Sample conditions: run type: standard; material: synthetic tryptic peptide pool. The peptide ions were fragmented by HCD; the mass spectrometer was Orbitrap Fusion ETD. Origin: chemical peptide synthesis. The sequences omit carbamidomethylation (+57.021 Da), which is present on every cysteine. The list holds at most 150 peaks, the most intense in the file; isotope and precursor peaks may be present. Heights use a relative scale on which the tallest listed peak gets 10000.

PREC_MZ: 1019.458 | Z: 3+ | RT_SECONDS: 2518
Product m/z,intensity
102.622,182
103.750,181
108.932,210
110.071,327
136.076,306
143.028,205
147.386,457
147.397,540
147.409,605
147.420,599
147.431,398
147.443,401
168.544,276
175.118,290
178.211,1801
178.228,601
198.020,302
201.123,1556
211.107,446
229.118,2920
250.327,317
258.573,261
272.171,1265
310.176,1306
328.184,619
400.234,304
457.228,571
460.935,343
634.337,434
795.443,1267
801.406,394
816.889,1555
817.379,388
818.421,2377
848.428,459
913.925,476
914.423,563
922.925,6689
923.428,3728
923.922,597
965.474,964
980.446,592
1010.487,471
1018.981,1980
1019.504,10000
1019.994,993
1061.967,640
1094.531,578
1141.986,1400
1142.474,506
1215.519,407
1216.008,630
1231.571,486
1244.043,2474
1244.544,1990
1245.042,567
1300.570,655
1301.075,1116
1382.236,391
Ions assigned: 175.118: y1 +R, 272.171: y2 +P, 400.234: y3 +Q, 634.337: y5 +PH, 818.421: y7 +PS, 965.474: y8 +F, 1094.531: y9 +E, 1231.571: y10 +H, 816.889: y14^2, 922.925: y16^2 +PD, 980.446: y17^2 +D, 1061.967: y18^2 +Y, 1141.986: y19^2 +C, 1215.519: y20^2 +F, 1244.043: y21^2 +G, 1300.570: y22^2 +L, 229.118: b2 +EV, 328.184: b3 +V, 457.228: b4 +E, 801.406: y7-NH3, 913.925: y16-H2O^2, 211.107: b2-H2O, 310.176: b3-H2O, 201.123: a2, 110.071: imm(H), 136.076: imm(Y), 817.379: y14^2 13C, 914.423: y16-H2O^2 13C, 923.428: y16^2 13C, 923.922: y16^2 13C2, 1142.474: y19^2 13C, 1216.008: y20^2 13C, 1244.544: y21^2 13C, 1245.042: y21^2 13C2, 1301.075: y22^2 13C
Best hit: EVVELGFCYDPDGGTWHEFPSPHQPR [0.99]
Modified residues: only the fixed ones
Order taken from the database: E1-V2, P11-D12, G13-W16, P20-S21, P22-H23